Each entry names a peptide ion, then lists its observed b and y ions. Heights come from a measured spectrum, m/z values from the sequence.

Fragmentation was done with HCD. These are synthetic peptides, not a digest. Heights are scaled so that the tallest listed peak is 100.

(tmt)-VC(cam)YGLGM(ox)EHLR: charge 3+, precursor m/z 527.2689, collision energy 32
[1155.538, 1] [b8]
[1091.530, 3] [y9]
[928.467, 4] [y8]
[879.460, 15] [b6]
[871.445, 6] [y7]
[822.438, 13] [b5]
[758.361, 39] [y6]
[709.354, 100] [b4]
[701.340, 8] [y5]
[652.333, 12] [b3]
[646.802, 2] [b9++]
[554.305, 22] [y4]
[489.269, 57] [b2]
[464.737, 3] [y8++]
[436.226, 4] [y7++]
[425.262, 16] [y3]
[379.684, 22] [y6++]
[351.174, 5] [y5++]
[329.239, 9] [b1]
[288.203, 11] [y2]
[277.656, 2] [y4++]
[213.135, 5] [y3++]
[175.119, 25] [y1]

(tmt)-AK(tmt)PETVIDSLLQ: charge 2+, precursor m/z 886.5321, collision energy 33
[1625.988, 1] [b11]
[1512.904, 1] [b10]
[1399.820, 5] [b9]
[1312.788, 6] [b8]
[1197.761, 5] [b7]
[1084.677, 7] [b6]
[985.608, 3] [b5]
[813.498, 14] [b11++]
[756.956, 36] [b10++]
[700.414, 100] [b9++]
[658.465, 8] [b2]
[656.897, 81] [b8++]
[599.384, 20] [b7++]
[542.842, 24] [b6++]
[260.160, 12] [y2]
[147.076, 13] [y1]

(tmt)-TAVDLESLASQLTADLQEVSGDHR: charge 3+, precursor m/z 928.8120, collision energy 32
[1655.798, 9] [y15]
[1568.766, 7] [y14]
[1440.708, 24] [y13]
[1344.721, 13] [b11]
[1327.624, 69] [y12]
[1226.576, 42] [y11]
[1216.662, 25] [b10]
[1155.539, 44] [y10]
[1129.630, 58] [b9]
[1058.593, 40] [b8]
[1040.512, 34] [y9]
[945.509, 78] [b7]
[863.921, 8] [y16++]
[858.477, 50] [b6]
[828.403, 13] [y15++]
[799.369, 36] [y7]
[729.434, 49] [b5]
[670.327, 23] [y6]
[664.315, 14] [y12++]
[616.350, 35] [b4]
[571.258, 40] [y5]
[501.323, 12] [b3]
[484.226, 10] [y4]
[402.255, 5] [b2]
[312.178, 100] [y2]
[175.119, 22] [y1]

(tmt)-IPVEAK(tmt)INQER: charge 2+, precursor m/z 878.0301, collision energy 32
[1580.941, 4] [b10]
[1412.806, 100] [y10]
[1315.753, 2] [y9]
[1216.685, 4] [y8]
[1096.713, 2] [b6]
[1087.642, 9] [y7]
[1016.605, 1] [y6]
[790.974, 3] [b10++]
[739.455, 1] [b5]
[706.907, 56] [y10++]
[668.418, 5] [b4]
[659.347, 1] [y5]
[608.846, 2] [y8++]
[546.263, 3] [y4]
[544.325, 4] [y7++]
[539.375, 2] [b3]
[440.307, 1] [b2]
[432.220, 1] [y3]
[343.254, 87] [b1]
[175.119, 9] [y1]

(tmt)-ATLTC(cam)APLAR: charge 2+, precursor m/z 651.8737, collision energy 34
[1128.628, 13] [b9]
[1057.591, 12] [b8]
[1002.540, 38] [y9]
[901.492, 18] [y8]
[847.455, 68] [b6]
[788.408, 22] [y7]
[776.417, 23] [b5]
[687.361, 14] [y6]
[616.387, 12] [b4]
[527.330, 7] [y5]
[515.339, 20] [b3]
[456.293, 16] [y4]
[402.255, 29] [b2]
[301.207, 47] [b1]
[246.156, 6] [y2]
[175.119, 100] [y1]

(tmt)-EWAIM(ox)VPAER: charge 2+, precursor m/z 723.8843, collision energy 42
[876.449, 6] [b5]
[729.413, 41] [b4]
[616.329, 75] [b3]
[571.320, 15] [y5]
[545.292, 49] [b2]
[472.251, 42] [y4]
[375.199, 3] [y3]
[359.213, 97] [b1]
[304.162, 6] [y2]
[175.119, 100] [y1]

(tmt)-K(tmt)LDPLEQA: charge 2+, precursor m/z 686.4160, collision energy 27
[1154.719, 12] [b6]
[1025.676, 6] [b5]
[815.539, 41] [b3]
[700.512, 3] [b2]
[641.892, 97] [b7++]
[587.428, 6] [b1]
[577.863, 100] [b6++]
[557.293, 41] [y5]
[513.342, 37] [b5++]
[456.800, 9] [b4++]
[347.156, 6] [y3]
[218.114, 16] [y2]

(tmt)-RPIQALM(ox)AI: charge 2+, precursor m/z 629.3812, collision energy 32
[1126.660, 2] [b8]
[1055.623, 4] [b7]
[908.588, 17] [b6]
[872.491, 2] [y8]
[795.504, 10] [b5]
[724.467, 6] [b4]
[596.408, 4] [b3]
[563.834, 43] [b8++]
[528.315, 100] [b7++]
[483.324, 4] [b2]
[463.258, 2] [y4]
[454.798, 56] [b6++]
[398.256, 20] [b5++]
[386.271, 13] [b1]
[362.737, 9] [b4++]
[350.174, 13] [y3]
[203.139, 17] [y2]
[132.102, 9] [y1]

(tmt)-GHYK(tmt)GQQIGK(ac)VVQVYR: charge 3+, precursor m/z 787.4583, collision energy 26
[1093.628, 18] [b15++]
[1037.592, 12] [y15++]
[1012.096, 12] [b14++]
[990.573, 46] [y8]
[969.062, 16] [y14++]
[962.562, 21] [b13++]
[933.552, 10] [y7]
[898.533, 31] [b12++]
[887.530, 21] [y13++]
[848.999, 38] [b11++]
[799.464, 55] [b10++]
[763.446, 21] [y6]
[714.412, 23] [b9++]
[685.901, 100] [b8++]
[664.378, 16] [y5]
[629.359, 71] [b7++]
[587.314, 9] [b3]
[565.330, 41] [b6++]
[501.300, 9] [b5++]
[472.790, 27] [b4++]
[437.251, 7] [y3]
[424.251, 18] [b2]
[338.182, 12] [y2]
[287.192, 10] [b1]
[175.119, 40] [y1]

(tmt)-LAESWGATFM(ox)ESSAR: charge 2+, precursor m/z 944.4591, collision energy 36
[1192.620, 4] [b9]
[1045.552, 11] [b8]
[944.504, 100] [b7]
[873.467, 11] [b6]
[816.445, 11] [b5]
[630.366, 21] [b4]
[549.263, 6] [y5]
[543.334, 30] [b3]
[420.220, 17] [y4]
[414.291, 24] [b2]
[343.254, 37] [b1]
[333.188, 4] [y3]
[246.156, 3] [y2]
[175.119, 21] [y1]

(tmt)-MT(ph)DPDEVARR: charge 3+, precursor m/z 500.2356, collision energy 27
[869.331, 2] [b5]
[657.252, 13] [b3]
[542.225, 1] [b2]
[479.241, 8] [y8++]
[421.728, 100] [y7++]
[315.688, 20] [y5++]
[251.166, 3] [y4++]
[175.119, 3] [y1]